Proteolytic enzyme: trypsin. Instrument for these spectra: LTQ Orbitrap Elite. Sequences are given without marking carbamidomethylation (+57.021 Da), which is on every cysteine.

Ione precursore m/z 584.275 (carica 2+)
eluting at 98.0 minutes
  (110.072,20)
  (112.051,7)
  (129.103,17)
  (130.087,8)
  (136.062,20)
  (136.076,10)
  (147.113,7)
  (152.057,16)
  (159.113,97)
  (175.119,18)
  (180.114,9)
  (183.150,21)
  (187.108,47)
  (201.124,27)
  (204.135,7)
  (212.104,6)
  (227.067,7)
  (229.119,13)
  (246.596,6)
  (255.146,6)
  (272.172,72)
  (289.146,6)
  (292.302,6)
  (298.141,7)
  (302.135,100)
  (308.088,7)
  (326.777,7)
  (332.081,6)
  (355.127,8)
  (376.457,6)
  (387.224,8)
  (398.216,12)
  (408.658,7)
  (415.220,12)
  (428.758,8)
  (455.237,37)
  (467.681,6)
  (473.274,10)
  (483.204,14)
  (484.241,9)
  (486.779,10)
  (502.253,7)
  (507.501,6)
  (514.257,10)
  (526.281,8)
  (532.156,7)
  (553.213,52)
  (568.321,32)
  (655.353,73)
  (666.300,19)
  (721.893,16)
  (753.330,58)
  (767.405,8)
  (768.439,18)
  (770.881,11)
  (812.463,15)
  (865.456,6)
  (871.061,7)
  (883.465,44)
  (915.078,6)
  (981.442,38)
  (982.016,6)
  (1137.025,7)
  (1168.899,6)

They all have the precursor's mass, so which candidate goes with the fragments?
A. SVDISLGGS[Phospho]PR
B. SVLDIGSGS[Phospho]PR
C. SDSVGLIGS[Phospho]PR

A: SVDISLGGS[Phospho]PR. Ion types: b and y; matched: 10 for A, 6 for B and 2 for C.

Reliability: 99%
Explained peaks: 159.113 [a(2)]; 175.119 [y(1)]; 187.108 [b(2)]; 201.124 [int. IS]; 229.119 [int. DI]; 255.146 [y(2)-NH3]; 272.172 [y(2)]; 302.135 [b(3)]; 387.224 [a(4)]; 398.216 [y(4)-H3PO4]; 415.220 [b(4)]; 455.237 [y(5)-H3PO4]; 484.241 [b(5)-H2O]; 502.253 [b(5)]; 553.213 [y(5)]; 568.321 [y(6)-H3PO4]; 655.353 [y(7)-H3PO4]; 666.300 [y(6)]; 753.330 [y(7)]; 768.439 [y(8)-H3PO4]; 883.465 [y(9)-H3PO4]; 981.442 [y(9)]